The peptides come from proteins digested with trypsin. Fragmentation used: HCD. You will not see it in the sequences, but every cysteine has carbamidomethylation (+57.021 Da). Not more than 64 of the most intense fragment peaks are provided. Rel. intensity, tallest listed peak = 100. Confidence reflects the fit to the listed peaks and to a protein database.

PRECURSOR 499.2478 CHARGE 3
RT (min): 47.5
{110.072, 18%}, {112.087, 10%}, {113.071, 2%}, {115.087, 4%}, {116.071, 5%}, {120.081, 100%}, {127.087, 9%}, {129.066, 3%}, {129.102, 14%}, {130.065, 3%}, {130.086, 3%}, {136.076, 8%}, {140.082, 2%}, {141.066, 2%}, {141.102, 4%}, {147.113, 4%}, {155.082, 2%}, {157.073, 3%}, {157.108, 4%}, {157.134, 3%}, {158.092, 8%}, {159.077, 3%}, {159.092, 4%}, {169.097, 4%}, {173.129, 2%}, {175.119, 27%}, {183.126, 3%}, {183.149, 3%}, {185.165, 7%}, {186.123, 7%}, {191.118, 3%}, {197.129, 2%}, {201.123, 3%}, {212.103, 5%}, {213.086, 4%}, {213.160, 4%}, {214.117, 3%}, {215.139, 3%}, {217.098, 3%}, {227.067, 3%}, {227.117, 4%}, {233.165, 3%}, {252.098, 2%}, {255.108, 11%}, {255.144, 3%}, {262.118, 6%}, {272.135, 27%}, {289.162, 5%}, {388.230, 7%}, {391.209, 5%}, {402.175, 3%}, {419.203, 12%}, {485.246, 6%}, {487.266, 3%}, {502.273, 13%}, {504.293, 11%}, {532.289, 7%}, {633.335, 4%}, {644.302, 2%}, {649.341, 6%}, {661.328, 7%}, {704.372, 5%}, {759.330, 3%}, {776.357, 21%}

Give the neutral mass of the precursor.
1494.722 Da, the result of (m/z minus 1.00728) times 3.

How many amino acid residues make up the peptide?
It has 12 residues.

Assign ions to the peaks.
y1 (175.119), y2 (289.162), y3 (388.230), y4 (502.273), y5 (649.341), b2 (272.135), b3 (419.203), b4 (532.289), b5 (661.328), b6 (776.357), y1-H2O (157.108), y1-NH3 (158.092), y4-NH3 (485.246), b2-NH3 (255.108), b3-NH3 (402.175), b5-NH3 (644.302), b6-NH3 (759.330), a3 (391.209), a4 (504.293), a5 (633.335), int(NV-CO) (186.123), int(NV) (214.117), int(FN) (262.118), imm R-NH3 (112.087), imm F (120.081)

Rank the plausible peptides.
{"RDFLEDAFNVNR": "high"}

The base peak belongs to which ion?
Ion imm F is the peak at m/z 120.081: the immonium ion of phenylalanine.

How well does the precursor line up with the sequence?
A theoretical m/z of 499.2478 puts the error at 0.0 ppm.